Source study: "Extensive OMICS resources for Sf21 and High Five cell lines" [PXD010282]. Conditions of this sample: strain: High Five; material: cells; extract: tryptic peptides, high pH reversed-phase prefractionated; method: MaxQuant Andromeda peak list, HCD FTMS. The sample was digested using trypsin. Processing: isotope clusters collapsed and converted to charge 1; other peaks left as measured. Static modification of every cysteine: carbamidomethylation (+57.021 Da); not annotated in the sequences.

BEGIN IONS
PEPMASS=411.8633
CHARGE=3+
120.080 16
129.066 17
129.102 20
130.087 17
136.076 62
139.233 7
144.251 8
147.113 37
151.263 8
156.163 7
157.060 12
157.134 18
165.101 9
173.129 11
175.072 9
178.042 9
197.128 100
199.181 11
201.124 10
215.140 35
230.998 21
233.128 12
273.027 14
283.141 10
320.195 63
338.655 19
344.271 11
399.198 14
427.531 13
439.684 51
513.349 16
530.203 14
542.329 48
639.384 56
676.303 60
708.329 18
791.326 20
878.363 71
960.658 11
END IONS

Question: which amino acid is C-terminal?
That is lysine (K).

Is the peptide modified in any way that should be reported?
Modifications to report: none.

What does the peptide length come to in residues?
Number of residues: 10.

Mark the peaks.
{"y1+": 147.113, "y3+": 399.198, "y5+": 676.303, "y5++": 338.655, "y6+": 791.326, "y7+": 878.363, "y7++": 439.684, "y1-H2O+": 129.102, "y1-NH3+": 130.087, "a2+": 215.140, "imm Y": 136.076}

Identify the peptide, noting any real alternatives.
{"EILSDYNHDK": "confident"}

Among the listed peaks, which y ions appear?
y1, y3, y5, y6 and y7.

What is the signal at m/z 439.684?
The signal at m/z 439.684 corresponds to y7++, namely the last 7 residues (SDYNHDK), charge 2+.